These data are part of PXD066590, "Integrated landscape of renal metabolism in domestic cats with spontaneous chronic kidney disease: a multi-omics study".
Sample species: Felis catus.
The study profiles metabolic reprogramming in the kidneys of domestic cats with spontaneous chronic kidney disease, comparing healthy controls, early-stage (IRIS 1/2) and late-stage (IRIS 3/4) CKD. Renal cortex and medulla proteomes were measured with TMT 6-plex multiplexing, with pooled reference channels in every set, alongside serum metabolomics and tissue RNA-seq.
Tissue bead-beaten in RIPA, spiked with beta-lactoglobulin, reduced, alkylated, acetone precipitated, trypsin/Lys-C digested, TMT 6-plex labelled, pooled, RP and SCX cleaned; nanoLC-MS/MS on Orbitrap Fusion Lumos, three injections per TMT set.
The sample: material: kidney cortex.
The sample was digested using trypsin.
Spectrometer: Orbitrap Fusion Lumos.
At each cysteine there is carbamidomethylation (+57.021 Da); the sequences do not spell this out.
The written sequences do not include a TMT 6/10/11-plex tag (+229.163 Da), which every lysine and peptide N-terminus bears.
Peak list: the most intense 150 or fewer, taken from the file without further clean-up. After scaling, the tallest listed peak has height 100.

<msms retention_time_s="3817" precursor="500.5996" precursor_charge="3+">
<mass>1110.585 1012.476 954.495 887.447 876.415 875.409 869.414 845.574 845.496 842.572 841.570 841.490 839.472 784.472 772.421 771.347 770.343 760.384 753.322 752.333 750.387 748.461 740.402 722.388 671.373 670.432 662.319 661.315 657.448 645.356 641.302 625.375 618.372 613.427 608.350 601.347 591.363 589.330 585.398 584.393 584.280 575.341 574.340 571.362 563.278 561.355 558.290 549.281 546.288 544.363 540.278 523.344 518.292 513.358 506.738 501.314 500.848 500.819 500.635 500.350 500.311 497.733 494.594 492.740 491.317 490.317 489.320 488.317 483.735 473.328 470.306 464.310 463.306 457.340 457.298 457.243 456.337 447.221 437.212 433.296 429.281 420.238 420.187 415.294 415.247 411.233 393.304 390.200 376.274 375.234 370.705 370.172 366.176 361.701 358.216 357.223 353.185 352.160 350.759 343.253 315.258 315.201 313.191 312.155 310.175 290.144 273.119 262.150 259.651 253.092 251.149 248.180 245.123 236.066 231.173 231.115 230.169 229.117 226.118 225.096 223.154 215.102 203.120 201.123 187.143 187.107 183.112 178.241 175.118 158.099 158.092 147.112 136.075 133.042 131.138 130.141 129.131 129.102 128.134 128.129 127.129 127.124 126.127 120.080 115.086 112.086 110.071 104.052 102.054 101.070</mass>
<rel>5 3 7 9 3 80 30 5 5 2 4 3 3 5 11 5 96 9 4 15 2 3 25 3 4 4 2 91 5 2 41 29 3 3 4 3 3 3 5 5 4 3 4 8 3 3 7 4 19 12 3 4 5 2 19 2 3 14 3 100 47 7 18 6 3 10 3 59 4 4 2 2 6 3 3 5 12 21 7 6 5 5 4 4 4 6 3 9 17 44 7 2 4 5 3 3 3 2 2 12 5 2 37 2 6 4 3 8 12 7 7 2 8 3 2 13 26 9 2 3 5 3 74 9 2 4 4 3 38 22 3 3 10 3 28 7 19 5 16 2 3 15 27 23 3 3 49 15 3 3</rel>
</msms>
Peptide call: CGVDVDHLISR
Confidence in the match: confident, 99%
Runners-up: none found
PTMs: only the fixed ones | Formula: C60[13C]4H107N18[15N]O20S | Monoisotopic mass: 1498.7765 Da | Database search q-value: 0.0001 | Observed mass: 1498.777 Da
Peak identities: 110.071 -> immonium H; 112.086 -> immonium R-NH3; 126.127 -> reporter ion; 127.124 -> reporter ion; 127.129 -> reporter ion; 128.129 -> reporter ion; 128.134 -> reporter ion; 129.131 -> reporter ion; 130.141 -> reporter ion; 131.138 -> reporter ion; 133.042 -> immonium C(cam); 158.092 -> y1-NH3; 175.118 -> y1; 183.112 -> int(IS-H2O); 187.107 -> int(VD-CO); 201.123 -> int(IS); 215.102 -> int(VD); 223.154 -> int(HL-CO); 225.096 -> int(DH-CO); 230.169 -> tag ion; 231.173 -> tag ion iso1; 245.123 -> y2-NH3; 251.149 -> int(HL); 253.092 -> int(DH); 262.150 -> y2; 313.191 -> y5(2+); 352.160 -> int(VDH); 357.223 -> y3-H2O; 361.701 -> y6-H2O(2+); 366.176 -> int(DHL); 370.705 -> y6(2+); 375.234 -> y3; 390.200 -> b1; 411.233 -> y7-H2O(2+); 420.238 -> y7(2+); 447.221 -> b2; 470.306 -> y4-H2O; 488.317 -> y4; 489.320 -> y4 iso1; 494.594 -> precursor-H2O(3+); 497.733 -> b7-H2O(2+); 506.738 -> b7(2+); 518.292 -> a3; 546.288 -> b3; 563.278 -> b8(2+); 608.350 -> y5-NH3; 625.375 -> y5; 661.315 -> b4; 662.319 -> b4 iso1; 722.388 -> y6-H2O; 740.402 -> y6; 760.384 -> b5; 839.472 -> y7; 875.409 -> b6; 876.415 -> b6 iso1; 954.495 -> y8; 1012.476 -> b7; 1110.585 -> y10